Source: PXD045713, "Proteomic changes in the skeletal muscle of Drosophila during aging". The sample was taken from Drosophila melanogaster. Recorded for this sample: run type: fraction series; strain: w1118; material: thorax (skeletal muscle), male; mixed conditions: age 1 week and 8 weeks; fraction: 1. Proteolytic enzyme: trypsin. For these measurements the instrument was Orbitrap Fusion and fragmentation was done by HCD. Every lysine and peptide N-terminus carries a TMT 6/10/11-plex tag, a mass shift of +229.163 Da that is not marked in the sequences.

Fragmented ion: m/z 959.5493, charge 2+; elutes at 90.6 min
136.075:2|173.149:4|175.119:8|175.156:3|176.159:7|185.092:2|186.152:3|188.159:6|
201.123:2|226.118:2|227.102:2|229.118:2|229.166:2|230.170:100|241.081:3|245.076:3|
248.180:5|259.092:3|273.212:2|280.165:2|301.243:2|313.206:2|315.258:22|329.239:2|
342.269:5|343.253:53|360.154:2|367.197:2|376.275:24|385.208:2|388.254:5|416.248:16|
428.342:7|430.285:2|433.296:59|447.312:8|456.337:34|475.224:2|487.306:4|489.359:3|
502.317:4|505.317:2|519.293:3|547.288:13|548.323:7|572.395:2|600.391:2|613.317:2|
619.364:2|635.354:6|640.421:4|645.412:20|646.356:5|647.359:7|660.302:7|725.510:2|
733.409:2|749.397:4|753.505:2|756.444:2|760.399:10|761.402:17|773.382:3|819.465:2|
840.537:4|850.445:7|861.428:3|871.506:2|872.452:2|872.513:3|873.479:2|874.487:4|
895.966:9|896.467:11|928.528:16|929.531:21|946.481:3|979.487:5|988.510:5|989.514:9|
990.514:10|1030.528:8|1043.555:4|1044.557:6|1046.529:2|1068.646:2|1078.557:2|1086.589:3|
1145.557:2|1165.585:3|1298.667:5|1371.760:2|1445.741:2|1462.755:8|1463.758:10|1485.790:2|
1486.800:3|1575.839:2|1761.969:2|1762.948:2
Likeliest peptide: IIPSLSVETNSDGK
Estimated probability: 99%
Modified residues: only the fixed ones
Matched intensity: 51%
Backbone bonds with an ion: 12 of 13
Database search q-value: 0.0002
Source protein: Fasciclin-1 (Fas1, P10674)
Neutral mass: 1917.084 Da
Ions assigned: 230.170 [tag ion]; 315.258 [a1]; 343.253 [b1]; 376.275 [y1]; 385.208 [int PSLS]; 428.342 [a2]; 433.296 [y2]; 456.337 [b2]; 548.323 [y3]; 613.317 [int PSLSVE]; 635.354 [y4]; 640.421 [b4]; 725.510 [a5]; 749.397 [y5]; 753.505 [b5]; 840.537 [b6]; 850.445 [y6]; 979.487 [y7]; 1068.646 [b8]; 1078.557 [y8]; 1165.585 [y9]; 1462.755 [y12]; 1463.758 [y12 iso1]; 1485.790 [b12]; 1486.800 [b12 iso1]; 1575.839 [y13]